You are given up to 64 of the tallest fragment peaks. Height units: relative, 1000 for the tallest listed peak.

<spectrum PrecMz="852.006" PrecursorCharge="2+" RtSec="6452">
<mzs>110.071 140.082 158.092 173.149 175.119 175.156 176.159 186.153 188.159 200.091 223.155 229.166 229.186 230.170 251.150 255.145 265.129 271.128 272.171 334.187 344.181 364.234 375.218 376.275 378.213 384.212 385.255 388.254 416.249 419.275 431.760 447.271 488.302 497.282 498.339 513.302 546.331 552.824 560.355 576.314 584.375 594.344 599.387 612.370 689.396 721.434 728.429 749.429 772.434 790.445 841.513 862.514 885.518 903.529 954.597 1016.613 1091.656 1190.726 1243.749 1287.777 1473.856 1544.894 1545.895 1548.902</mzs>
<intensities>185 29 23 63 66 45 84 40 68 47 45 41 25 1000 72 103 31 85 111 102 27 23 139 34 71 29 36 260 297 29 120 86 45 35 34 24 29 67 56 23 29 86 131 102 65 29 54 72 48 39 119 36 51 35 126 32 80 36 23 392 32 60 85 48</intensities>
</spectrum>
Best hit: [TMT6plex]-WPVHLLETLLPR
Confidence: possible, 50%
Other contenders: [TMT6plex]-WPVHLIETLLPR (possible, 50%)
Mass alone cannot separate the I and L versions.
Observed mass: 1701.997 Da
Peak annotations (best match): 175.12 = y1, 272.17 = y2, 385.26 = y3, 498.34 = y4, 599.39 = y5, 728.43 = y6, 841.51 = y7, 954.60 = y8, 1091.66 = y9, 546.33 = y9(2+), 1190.73 = y10, 1287.78 = y11, 416.25 = b1, 513.30 = b2, 612.37 = b3, 749.43 = b4, 862.51 = b5, 488.30 = b6(2+), 552.82 = b7(2+), 158.09 = y1-17, 255.15 = y2-17, 594.34 = b8-18(2+), 388.25 = a1, 584.38 = a3, 721.43 = a4, 223.16 = int. HL-28, 251.15 = int. HL, 334.19 = int. PVH, 344.18 = int. LET, 364.23 = int. HLL, 447.27 = int. PVHL, 560.36 = int. PVHLL, 689.40 = int. PVHLLE, 110.07 = H immonium, 230.17 = intact tag

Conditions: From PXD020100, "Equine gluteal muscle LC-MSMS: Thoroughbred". The sample is from Equus caballus. Proteolytic enzyme: trypsin. Instrument used: Q Exactive HF.